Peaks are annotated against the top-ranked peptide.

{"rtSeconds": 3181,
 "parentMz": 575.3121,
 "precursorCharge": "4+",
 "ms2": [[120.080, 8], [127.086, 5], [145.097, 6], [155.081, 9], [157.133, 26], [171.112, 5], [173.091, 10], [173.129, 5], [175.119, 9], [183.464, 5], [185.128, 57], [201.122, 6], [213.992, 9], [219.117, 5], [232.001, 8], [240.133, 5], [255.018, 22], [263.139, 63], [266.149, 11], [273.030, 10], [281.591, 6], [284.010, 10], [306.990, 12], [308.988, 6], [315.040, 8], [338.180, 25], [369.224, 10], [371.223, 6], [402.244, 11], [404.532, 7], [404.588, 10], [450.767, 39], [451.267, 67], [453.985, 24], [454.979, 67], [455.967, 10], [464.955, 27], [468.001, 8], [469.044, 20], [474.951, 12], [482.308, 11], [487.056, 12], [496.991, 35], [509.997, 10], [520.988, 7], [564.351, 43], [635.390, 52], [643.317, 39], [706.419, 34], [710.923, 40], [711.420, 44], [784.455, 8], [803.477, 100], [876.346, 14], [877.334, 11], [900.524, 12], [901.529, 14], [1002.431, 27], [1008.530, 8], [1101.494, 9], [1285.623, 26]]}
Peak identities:
y(1) +R 175.119
y(2) +Y 338.180
y(3) +L 451.267
y(4) +L 564.351
y(5) +A 635.390
y(6) +A 706.419
y(7) +P 803.477
y(7)²⁺ 402.244
y(8) +P 900.524
y(8)²⁺ 450.767
b(2) +IA 185.128
b(4) +VS 371.223
b(12) 1285.623
b(12)²⁺ 643.317
a(2) 157.133
internal-AV 171.112
internal-SI-CO 173.129
internal-SI 201.122
internal-PAA 240.133
internal-PPA 266.149
y(8) 13C 901.529
Top hit: IAVSIEDEANKDLPPAALLYR
Probability correct: 99%
Elemental formula: C103H168N26O33; Theoretical neutral mass: 2297.2267 Da; Precursor error: -3.2 ppm; Intensity explained: 48%; Cleavages seen: 11 of 20; Protein: Constitutive coactivator of PPAR-gamma-like protein 1 (FAM120A, Q9NZB2); Protein positions: 583-603; Organism: Homo sapiens; Order not fixed by the main ion series: I1-A2, V3-S4, I5-D12

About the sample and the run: In terms of species, the sample is from Homo sapiens. Protease for the digest: trypsin. Peptides were fragmented with HCD.